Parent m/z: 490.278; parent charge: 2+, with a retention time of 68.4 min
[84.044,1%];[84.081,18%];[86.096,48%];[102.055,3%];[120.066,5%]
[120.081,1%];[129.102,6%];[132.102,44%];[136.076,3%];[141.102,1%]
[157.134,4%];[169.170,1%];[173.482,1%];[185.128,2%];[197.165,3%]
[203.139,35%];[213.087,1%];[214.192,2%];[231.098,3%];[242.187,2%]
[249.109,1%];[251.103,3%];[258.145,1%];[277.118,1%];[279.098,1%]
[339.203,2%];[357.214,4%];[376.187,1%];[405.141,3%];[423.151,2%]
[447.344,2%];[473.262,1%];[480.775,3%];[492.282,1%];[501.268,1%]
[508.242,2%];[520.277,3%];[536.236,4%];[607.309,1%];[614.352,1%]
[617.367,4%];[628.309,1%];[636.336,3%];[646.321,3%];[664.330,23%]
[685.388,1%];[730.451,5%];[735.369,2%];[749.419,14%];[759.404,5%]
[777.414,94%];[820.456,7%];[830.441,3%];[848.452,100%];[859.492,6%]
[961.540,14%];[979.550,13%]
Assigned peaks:
848.45 → b8+
777.41 → b7+
86.10 → imm. L/I
132.10 → y1+
203.14 → y2+
664.33 → b6+
84.08 → imm. K-NH3
749.42 → a7+
979.55 → precursor+
820.46 → a8+
759.40 → b7-H2O+
357.21 → b3+
646.32 → b6-H2O+
636.34 → a6+
251.10 → internal-YS
830.44 → b8-H2O+
520.28 → b4+
136.08 → imm. Y
423.15 → internal-DYSG
339.20 → b3-H2O+
214.19 → a2+
242.19 → b2+
185.13 → y2-H2O+
279.10 → internal-DY
607.31 → b5+
258.15 → internal-SGI
492.28 → a4+
Sequence: KLDYSGIAL, 99%
Theoretical neutral mass: 978.5386 Da | Share of listed intensity explained: 83% | Order not fixed by the main ion series: K1-L2

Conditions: The sample originates from Homo sapiens. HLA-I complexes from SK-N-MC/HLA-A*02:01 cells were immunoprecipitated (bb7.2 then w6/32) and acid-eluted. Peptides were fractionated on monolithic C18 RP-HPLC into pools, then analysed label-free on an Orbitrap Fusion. Sample conditions: run type: fraction series; strain: SK-N-MC expressing HLA-A*02:01; material: cells; health: Ewing sarcoma; treatment: untreated; extract: HLA class I peptides (bb7.2 immunoprecipitation); fraction: 3. Keep in mind that nobody digested this sample with a protease before measuring it. Acquired on Orbitrap Fusion.